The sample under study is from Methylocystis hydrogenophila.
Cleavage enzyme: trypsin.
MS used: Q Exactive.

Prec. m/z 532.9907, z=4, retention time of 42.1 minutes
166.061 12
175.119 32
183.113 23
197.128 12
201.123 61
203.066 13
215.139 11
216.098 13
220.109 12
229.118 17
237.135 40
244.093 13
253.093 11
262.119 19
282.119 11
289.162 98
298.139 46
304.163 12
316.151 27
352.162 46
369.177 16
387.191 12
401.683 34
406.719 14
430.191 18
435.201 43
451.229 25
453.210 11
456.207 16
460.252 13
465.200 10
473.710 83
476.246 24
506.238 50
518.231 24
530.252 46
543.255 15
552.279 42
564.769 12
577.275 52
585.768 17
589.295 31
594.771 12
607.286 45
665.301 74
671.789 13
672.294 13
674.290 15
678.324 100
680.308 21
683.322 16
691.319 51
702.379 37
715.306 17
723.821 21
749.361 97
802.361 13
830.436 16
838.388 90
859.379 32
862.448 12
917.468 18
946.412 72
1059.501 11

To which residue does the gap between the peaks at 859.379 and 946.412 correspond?
Observed 87.033, residue mass 87.032, matched to serine (S).

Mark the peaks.
175.119 → y1
289.162 → y2
518.231 → y4
665.301 → y5
802.361 → y6
401.683 → y6++
859.379 → y7
430.191 → y7++
946.412 → y8
473.710 → y8++
1059.501 → y9
530.252 → y9++
594.771 → y10++
680.308 → y12++
723.821 → y13++
237.135 → b2
352.162 → b3
451.229 → b4
552.279 → b5
683.322 → b6
465.200 → y8-NH3++
585.768 → y10-H2O++
671.789 → y12-NH3++
715.306 → y13-NH3++
183.113 → int. VT-H2O
201.123 → int. VT
216.098 → int. NE-CO
244.093 → int. NE
253.093 → int. HD
262.119 → int. FN
282.119 → int. SGH
453.210 → int. HDVT
672.294 → y12-NH3++ M+1

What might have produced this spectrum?
VHDVTMSGNEISGHFNDNR
Estimated confidence: 0.99
Not ruled out: none in contention
Likely co-fragmented peptide: DSLAAMTAER, 2+, precursor 532.76. Ions: b2 203.066, y2 304.163, b3 316.151, y4 476.246, y5 607.286, y6 678.324, y7 749.361, y8 862.448